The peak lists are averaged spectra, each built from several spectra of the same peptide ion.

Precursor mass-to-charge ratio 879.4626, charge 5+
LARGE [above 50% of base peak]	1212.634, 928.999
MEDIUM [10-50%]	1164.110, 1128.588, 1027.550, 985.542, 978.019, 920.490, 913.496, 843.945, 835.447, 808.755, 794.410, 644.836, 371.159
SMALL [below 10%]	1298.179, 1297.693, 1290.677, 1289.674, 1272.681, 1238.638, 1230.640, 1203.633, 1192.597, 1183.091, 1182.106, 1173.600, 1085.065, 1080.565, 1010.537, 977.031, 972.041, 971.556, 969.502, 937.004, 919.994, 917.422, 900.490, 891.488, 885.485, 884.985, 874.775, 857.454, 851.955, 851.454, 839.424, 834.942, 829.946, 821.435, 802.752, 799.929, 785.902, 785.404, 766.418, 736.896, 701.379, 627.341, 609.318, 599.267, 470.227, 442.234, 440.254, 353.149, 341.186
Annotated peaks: 799.929 (y13^2+), 835.447 (y14^2+ +A), 884.985 (y15^2+ +V), 913.496 (y16^2+ +G), 978.019 (y17^2+ +E), 1027.550 (y18^2+ +V), 1085.065 (y19^2+ +D), 1128.588 (y20^2+ +S), 1164.110 (y21^2+ +A), 1212.634 (y22^2+ +P), 808.755 (y22^3+), 1297.693 (y24^2+ +GI), 627.341 (b5), 839.424 (b7 +PD), 1080.565 (b10 +GAI), 609.318 (b11^2+ +H), 644.836 (b12^2+ +A), 701.379 (b13^2+ +I), 736.896 (b14^2+ +A), 794.410 (b15^2+ +D), 843.945 (b16^2+ +V), 900.490 (b17^2+ +L), 928.999 (b18^2+ +G), 985.542 (b19^2+ +I), 969.502 (y17-17^2+), 1203.633 (y22-18^2+), 785.404 (b15-18^2+), 785.902 (b15-17^2+), 834.942 (b16-18^2+), 891.488 (b17-18^2+), 919.994 (b18-18^2+), 920.490 (b18-17^2+), 977.031 (b19-17^2+), 371.159 (PASD internal), 470.227 (PASDV internal), 599.267 (PASDVE internal), 885.485 (y15^2+ isotope), 1298.179 (y24^2+ isotope)
Peptide: QRGWVPDGAIHAIADVLGIPASDVEGVATFYSQIFRQPVGR
Est. probability: 99%
Also possible: nothing close
Modifications: none | Formula: C199H306N56O57 | Cleavages seen: 21 of 40 | Source protein: NADH-quinone oxidoreductase subunit E (nuoE, P0AFD1) | Location: 46-86 | Species: Escherichia coli | Order not fixed by the main ion series: Q1-V5, P6-D7, G8-I10, T29-R41

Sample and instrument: This sample is of Escherichia coli origin. How were the ions fragmented? By HCD.